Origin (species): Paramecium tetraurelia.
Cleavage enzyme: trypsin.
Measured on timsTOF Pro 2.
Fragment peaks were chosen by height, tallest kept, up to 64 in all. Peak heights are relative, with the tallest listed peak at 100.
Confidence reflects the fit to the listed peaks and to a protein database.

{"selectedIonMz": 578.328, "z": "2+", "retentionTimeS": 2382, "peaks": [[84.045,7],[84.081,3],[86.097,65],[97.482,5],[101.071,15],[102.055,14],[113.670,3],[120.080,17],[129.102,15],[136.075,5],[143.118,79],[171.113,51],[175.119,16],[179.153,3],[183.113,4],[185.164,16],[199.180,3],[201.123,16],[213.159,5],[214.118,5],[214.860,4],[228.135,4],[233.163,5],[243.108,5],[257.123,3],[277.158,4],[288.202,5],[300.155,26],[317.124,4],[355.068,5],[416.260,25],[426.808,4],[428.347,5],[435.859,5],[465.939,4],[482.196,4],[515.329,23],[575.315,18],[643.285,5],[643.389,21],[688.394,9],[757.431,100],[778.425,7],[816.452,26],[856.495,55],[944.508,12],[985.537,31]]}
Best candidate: GIEVNQVQIR
Match confidence: confident, 99%
Chemical formula: C49H86N16O16 | Explained intensity: 71% | Cleavages seen: 8 of 9 | Protein match: Uncharacterized protein (GSPATT00005288001, A0BPS1) | Position in protein: 270-279 | Protein's organism: Paramecium tetraurelia
Annotated peaks: 757.431 is y6 | 143.118 is a2 | 86.097 is immonium L/I | 856.495 is y7 | 171.113 is b2 | 985.537 is y8 | 300.155 is b3 | 416.260 is y3 | 515.329 is y4 | 643.389 is y5 | 175.119 is y1 | 101.071 is immonium Q | 102.055 is immonium E | 84.045 is immonium E-H2O | 288.202 is y2 | 243.108 is int NQ | 214.118 is int VN | 228.135 is int QV